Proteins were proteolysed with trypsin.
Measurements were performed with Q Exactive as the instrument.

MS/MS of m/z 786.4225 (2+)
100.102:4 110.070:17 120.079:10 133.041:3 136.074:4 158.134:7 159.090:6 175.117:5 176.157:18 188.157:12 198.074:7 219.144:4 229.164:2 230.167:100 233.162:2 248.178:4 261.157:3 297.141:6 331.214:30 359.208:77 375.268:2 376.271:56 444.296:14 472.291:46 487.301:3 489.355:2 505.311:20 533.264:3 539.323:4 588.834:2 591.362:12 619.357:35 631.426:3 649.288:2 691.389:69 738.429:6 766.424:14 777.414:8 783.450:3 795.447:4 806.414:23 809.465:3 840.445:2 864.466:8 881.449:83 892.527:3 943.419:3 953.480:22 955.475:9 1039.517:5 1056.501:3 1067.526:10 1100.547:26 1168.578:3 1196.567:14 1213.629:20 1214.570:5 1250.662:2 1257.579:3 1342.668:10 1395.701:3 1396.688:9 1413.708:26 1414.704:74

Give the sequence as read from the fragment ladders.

The precursor appears at m/z 786.4225 with charge 2+; its neutral mass is 1570.830 Da.

y-ion series, C-terminus onward, starting at 19.018 (water plus a proton):
y1 376.271: +357.253 = K(+229.16)
y2 505.311: +129.040 = E
y3 691.389: +186.078 = W
y4 806.414: +115.025 = D
y5 953.480: +147.066 = F
y6 1100.547: +147.067 = F
y7 1213.629: +113.082 = L/I
Delta mass, final y ion to intact peptide (MH+): 358.21 = E with the terminal +229.16

b fragments, read from the N-terminus, starting with one proton (1.007):
b1 359.208: +358.201 = E with the terminal +229.16
b2 472.291: +113.083 = L/I
b3 619.357: +147.066 = F
b4 766.424: +147.067 = F
b5 881.449: +115.025 = D
b6 1067.526: +186.077 = W
b7 1196.567: +129.041 = E
From the final b ion to the whole peptide (MH+ minus water): 357.26 = K(+229.16)

The peptide matched here is (+229.16)-ELFFDWEK(+229.16); its mass is calculated as 1570.844 Da. These steps cannot tell L from I.

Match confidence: 0.99
Ion assignments:
* 120.079 = F immonium
* 159.090 = W immonium
* 230.167 = intact tag
* 233.162 = int(LF-CO)
* 261.157 = int(LF)
* 331.214 = a1
* 359.208 = b1
* 376.271 = y1
* 444.296 = a2
* 472.291 = b2
* 487.301 = y2-H2O
* 505.311 = y2
* 591.362 = a3
* 619.357 = b3
* 691.389 = y3
* 738.429 = a4
* 766.424 = b4
* 777.414 = parent-H2O++
* 806.414 = y4
* 881.449 = b5
* 953.480 = y5
* 1067.526 = b6
* 1100.547 = y6
* 1168.578 = a7
* 1196.567 = b7
* 1213.629 = y7